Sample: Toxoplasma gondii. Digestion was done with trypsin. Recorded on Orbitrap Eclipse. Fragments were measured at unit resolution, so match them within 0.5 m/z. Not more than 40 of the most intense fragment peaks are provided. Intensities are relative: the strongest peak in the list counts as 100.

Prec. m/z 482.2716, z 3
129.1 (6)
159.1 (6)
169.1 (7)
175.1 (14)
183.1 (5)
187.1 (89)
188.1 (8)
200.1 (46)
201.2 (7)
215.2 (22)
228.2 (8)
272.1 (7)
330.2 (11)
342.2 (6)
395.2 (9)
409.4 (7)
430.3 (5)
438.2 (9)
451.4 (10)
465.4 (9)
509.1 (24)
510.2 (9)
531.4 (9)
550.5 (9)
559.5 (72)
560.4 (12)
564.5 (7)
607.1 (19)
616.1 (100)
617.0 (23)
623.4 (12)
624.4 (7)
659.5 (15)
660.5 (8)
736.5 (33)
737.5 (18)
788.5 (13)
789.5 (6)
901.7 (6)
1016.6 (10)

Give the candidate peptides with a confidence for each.
  DVLTDLEKEVKR [99%]

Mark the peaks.
y1 175.1, y4 531.4, y5 659.5, y5 2+ 330.2, y6 788.5, y6 2+ 395.2, y7 901.7, y7 2+ 451.4, y8 1016.6, y8 2+ 509.1, y9 2+ 559.5, y10 2+ 616.1, b2 215.2, y9-H2O 2+ 550.5, y10-H2O 2+ 607.1, a2 187.1, y5 iso1 660.5, y6 iso1 789.5

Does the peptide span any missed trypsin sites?
Yes, 2; the enzyme did not cut after K8 and K11.

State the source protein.
Uncharacterized protein (TGME49_225020, S8G5Q1), residues 968 to 979.